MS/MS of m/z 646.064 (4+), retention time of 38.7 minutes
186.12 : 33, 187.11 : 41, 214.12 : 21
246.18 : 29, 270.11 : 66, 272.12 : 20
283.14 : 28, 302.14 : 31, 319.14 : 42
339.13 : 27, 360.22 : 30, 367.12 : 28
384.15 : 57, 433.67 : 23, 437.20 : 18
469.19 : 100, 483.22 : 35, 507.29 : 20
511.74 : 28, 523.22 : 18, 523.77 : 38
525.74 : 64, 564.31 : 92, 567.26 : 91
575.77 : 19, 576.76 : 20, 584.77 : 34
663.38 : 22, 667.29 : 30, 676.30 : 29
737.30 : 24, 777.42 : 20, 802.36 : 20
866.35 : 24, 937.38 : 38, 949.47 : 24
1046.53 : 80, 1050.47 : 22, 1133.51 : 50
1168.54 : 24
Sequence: no peptide assigned
Neutral mass: 2580.227 Da

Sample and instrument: Digestion protease: trypsin. Ions fragmented via HCD.